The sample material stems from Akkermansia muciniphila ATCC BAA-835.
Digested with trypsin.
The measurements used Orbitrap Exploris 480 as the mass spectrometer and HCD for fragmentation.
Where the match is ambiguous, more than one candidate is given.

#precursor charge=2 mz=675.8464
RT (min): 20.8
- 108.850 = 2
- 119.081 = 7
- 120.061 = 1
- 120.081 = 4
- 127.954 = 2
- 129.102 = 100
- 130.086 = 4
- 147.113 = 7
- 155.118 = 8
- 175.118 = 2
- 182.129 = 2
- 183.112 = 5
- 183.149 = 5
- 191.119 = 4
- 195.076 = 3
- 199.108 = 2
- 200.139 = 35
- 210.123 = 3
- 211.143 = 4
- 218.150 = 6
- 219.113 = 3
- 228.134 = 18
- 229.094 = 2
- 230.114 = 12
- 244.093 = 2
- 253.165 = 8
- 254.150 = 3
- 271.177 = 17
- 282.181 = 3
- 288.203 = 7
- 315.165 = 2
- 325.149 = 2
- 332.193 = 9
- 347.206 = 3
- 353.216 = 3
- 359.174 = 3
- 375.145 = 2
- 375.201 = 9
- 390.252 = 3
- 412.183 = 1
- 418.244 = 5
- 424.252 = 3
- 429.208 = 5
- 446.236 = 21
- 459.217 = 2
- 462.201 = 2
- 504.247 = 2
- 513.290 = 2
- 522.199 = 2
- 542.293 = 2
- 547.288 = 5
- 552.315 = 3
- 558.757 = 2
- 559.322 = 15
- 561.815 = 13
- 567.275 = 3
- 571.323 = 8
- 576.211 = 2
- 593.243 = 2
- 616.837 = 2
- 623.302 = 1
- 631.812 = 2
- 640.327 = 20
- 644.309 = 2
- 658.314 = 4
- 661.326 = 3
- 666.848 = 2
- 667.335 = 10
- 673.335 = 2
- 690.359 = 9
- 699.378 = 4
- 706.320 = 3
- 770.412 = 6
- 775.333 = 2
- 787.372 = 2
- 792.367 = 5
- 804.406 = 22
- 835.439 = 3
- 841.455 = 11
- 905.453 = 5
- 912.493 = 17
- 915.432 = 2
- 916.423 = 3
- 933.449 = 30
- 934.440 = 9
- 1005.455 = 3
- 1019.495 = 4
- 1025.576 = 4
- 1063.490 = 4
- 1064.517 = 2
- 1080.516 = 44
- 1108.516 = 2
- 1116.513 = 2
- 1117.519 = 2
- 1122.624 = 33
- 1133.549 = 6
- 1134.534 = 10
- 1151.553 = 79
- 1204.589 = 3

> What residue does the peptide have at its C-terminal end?
K, lysine.

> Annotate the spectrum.
| m/z | ion |
|---|---|
| 120.081 | imm. F |
| 129.102 | y1-H2O |
| 130.086 | y1-NH3 |
| 147.113 | y1 |
| 182.129 | b2-H2O |
| 183.112 | b2-NH3 |
| 191.119 | int AF-CO |
| 200.139 | b2 |
| 218.150 | y2 |
| 219.113 | int AF |
| 228.134 | int LN |
| 229.094 | int NN |
| 244.093 | int EN |
| 253.165 | b3-H2O |
| 254.150 | b3-NH3 |
| 271.177 | b3 |
| 315.165 | y3-NH3 |
| 332.193 | y3 |
| 347.206 | int KAF |
| 359.174 | int NML |
| 390.252 | a4 |
| 418.244 | b4 |
| 429.208 | y4-NH3 |
| 446.236 | y4 |
| 462.201 | int AFEN |
| 522.199 | int FENM |
| 542.293 | y5-NH3 |
| 547.288 | b5 |
| 558.757 | b10-NH3^2+ |
| 559.322 | y5 |
| 567.275 | b10^2+ |
| 631.812 | y11-NH3^2+ |
| 640.327 | y11^2+ |
| 644.309 | b6-NH3 |
| 661.326 | b6 |
| 666.848 | precursor-H2O^2+ |
| 667.335 | precursor-NH3^2+ |
| 673.335 | y6-NH3 |
| 690.359 | y6 |
| 787.372 | y7-NH3 |
| 792.367 | b7 |
| 804.406 | y7 |
| 905.453 | b8 |
| 915.432 | y8-H2O |
| 916.423 | y8-NH3 |
| 933.449 | y8 |
| 1019.495 | b9 |
| 1063.490 | y9-NH3 |
| 1080.516 | y9 |
| 1116.513 | b10-NH3 |
| 1117.519 | b10-NH3 13C |
| 1133.549 | b10 |
| 1134.534 | y10-NH3 |
| 1151.553 | y10 |
| 1204.589 | b11 |

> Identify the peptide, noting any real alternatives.
AKAFENMLNNAK
Probability correct: 99%
Further peaks fit a co-eluting peptide: TQPLAAAQPADLR (2+, m/z 676.37): y1 175.118, b2 230.114, y2 288.203, y5 571.323, y6 699.378, y7 770.412, y8 841.455, y9 912.493, y10 1025.576, y11 1122.624